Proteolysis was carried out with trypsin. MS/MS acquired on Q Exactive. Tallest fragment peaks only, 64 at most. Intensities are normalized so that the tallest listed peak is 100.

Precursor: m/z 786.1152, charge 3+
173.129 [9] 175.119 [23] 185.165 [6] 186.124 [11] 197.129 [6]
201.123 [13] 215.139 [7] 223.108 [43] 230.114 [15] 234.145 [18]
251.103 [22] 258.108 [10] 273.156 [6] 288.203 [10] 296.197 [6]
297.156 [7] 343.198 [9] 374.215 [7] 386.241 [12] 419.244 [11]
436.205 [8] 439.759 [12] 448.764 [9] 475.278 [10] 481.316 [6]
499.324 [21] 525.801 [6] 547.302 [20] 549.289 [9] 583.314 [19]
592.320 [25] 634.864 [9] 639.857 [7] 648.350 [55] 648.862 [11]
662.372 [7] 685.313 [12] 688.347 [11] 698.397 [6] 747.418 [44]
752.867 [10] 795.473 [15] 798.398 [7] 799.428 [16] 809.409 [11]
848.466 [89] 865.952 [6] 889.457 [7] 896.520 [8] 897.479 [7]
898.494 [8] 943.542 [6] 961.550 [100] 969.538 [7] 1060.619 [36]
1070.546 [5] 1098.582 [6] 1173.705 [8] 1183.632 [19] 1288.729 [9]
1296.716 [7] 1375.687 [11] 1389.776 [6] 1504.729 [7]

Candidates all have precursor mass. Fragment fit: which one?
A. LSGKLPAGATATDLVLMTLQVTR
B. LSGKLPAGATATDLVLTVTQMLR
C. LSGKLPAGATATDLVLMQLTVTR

B. b and y ion matches: 18 for A, 24 for B and 18 for C.

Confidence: very high
Annotation: 175.119 y1 | 288.203 y2 | 419.244 y3 | 547.302 y4 | 648.350 y5 | 747.418 y6 | 374.215 y6++ | 848.466 y7 | 961.550 y8 | 1060.619 y9 | 1173.705 y10 | 1288.729 y11 | 1389.776 y12 | 201.123 b2 | 386.241 b4 | 499.324 b5 | 795.473 b9 | 896.520 b10 | 448.764 b10++ | 1183.632 b13 | 592.320 b13++ | 1296.716 b14 | 648.862 b14++ | 698.397 b15++ | 943.542 y8-H2O | 481.316 b5-H2O | 439.759 b10-H2O++ | 475.278 b11-H2O++ | 525.801 b12-H2O++ | 583.314 b13-H2O++ | 639.857 b14-H2O++ | 173.129 a2 | 186.124 internal GK | 197.129 internal LT-H2O | 215.139 internal LT | 230.114 internal TQ | 273.156 internal SGK | 297.156 internal PAGA